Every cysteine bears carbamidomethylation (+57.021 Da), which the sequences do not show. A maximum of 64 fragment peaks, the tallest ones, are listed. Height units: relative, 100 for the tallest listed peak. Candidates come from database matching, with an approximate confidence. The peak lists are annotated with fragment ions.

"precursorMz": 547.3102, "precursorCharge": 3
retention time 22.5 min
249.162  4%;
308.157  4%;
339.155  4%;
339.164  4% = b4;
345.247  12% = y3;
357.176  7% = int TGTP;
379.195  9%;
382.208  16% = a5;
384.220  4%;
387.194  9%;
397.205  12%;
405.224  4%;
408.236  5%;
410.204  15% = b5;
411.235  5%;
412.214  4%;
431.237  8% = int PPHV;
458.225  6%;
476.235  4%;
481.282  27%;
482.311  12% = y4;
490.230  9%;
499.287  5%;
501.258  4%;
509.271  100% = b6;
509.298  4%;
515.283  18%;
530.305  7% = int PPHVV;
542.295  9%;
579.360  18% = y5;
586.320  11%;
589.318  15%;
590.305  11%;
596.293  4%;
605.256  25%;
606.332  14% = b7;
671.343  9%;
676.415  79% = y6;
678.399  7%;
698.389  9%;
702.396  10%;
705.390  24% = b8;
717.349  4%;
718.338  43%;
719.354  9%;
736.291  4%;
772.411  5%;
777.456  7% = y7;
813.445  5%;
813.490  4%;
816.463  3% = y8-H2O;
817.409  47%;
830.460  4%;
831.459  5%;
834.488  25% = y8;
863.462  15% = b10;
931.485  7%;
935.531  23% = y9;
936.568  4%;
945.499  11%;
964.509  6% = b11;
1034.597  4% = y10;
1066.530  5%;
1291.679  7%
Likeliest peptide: PPSGAVPVTGTPPHVVK
Estimated confidence: 0.99
Formula: C75H122N20O21
Calculated mass: 1638.9093 Da
Matched intensity: 49%
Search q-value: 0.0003
Organism: Mus musculus
Neutral mass: 1638.909 Da
Cleavage: one end was not made by the enzyme
Order taken from the database: P1-G4, V15-K17

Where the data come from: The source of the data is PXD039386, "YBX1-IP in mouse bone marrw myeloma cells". Origin (species): Mus musculus. Sample conditions: material: bone marrow myeloma cells; treatment: immunoprecipitation with anti-YBX1 antibody; extract: YBX1 immunoprecipitate, in-gel trypsin digest. Digestion of the proteins employed trypsin. MS instrument: Q Exactive HF | fragmentation: CID.